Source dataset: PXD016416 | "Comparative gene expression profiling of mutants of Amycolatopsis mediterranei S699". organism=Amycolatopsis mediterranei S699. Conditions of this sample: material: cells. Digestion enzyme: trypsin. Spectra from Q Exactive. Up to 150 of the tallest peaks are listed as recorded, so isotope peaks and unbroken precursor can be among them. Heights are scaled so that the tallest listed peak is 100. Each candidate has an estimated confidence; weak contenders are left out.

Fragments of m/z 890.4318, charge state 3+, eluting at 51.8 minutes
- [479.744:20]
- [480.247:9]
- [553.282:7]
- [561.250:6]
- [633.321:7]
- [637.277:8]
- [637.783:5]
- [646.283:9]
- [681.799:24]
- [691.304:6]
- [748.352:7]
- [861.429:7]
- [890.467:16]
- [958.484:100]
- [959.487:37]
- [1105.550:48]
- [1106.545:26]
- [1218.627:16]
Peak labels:
y5	633.321
y6 +D	748.352
y7 +I	861.429
y8 +P	958.484
y8²⁺	479.744
y9 +F	1105.550
y9²⁺	553.282
y10 +I	1218.627
b7	691.304
y8²⁺ M+1	480.247
y8 M+1	959.487
y9 M+1	1106.545
Hits:
#1 ATIGNM[+15.9949]SPEFGSTAAIFPIDEETVR - 0.90
Precursor mass error: +1.7 ppm
Share of listed intensity explained: 81%
Bond coverage: 7 of 24
Protein: Aconitate hydratase A (RAM_25225, A0A9R0NZK6)
Measured neutral mass: 2668.274 Da
Residues the ladder does not order: A1-S7, P8-A15, E21-R25